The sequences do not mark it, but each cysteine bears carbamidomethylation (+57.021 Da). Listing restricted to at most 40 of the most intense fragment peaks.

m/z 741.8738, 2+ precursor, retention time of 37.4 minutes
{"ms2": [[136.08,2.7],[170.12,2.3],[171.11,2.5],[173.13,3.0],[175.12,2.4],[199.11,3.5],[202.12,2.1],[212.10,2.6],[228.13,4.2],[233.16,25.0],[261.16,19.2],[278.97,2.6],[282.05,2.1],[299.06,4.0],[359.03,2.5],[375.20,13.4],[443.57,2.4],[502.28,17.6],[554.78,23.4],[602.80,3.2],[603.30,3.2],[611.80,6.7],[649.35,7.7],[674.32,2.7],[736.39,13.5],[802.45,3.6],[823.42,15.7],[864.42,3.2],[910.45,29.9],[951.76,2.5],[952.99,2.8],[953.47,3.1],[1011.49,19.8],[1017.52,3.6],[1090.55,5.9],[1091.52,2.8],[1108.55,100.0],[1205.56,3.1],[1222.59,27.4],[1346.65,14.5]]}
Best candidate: FLNPTSSSFPMVR
Estimated probability: 99%
Calculated mass: 1481.7337 Da
Precursor error: -0.4 ppm
Cleavages seen: 9 of 12
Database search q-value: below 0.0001
Species: Ferrimicrobium acidiphilum
Residues the ladder does not order: F1-L2, P10-V12
Fragment annotation:
- internal PT-CO, 171.11
- y1, 175.12
- internal PT, 199.11
- internal NP, 212.10
- internal LN, 228.13
- a2, 233.16
- b2, 261.16
- b3, 375.20
- y4, 502.28
- y10++, 554.78
- y11-H2O++, 602.80
- y11-H2O++ 13C, 603.30
- y11++, 611.80
- y5, 649.35
- y6, 736.39
- y7, 823.42
- y8, 910.45
- y9, 1011.49
- y10-NH3, 1091.52
- y10, 1108.55
- y11-NH3, 1205.56
- y11, 1222.59

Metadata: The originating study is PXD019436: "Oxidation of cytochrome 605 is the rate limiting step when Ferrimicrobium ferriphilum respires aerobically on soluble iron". The biological source of the sample is Ferrimicrobium acidiphilum DSM 19497. The sample: strain: DSM 19497; material: cells. The enzyme used for digestion was trypsin. Instrument and fragmentation method: Orbitrap Fusion, HCD.